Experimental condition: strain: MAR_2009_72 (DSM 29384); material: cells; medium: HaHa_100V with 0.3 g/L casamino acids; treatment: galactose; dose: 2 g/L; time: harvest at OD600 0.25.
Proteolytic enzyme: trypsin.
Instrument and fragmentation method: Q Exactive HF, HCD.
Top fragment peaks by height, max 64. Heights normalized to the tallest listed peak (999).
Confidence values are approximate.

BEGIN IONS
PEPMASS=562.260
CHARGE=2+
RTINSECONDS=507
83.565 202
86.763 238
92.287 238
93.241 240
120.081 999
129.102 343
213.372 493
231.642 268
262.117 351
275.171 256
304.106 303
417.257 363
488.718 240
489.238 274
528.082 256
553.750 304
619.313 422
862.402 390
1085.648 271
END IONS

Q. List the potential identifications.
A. FNNESDKNR
Reliability: 0.99
Also possible: -

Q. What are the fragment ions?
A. y3 (417.257), y5 (619.313), y7 (862.402), y8 2+ (488.718), b2 (262.117), parent-NH3 2+ (553.750), F immonium (120.081)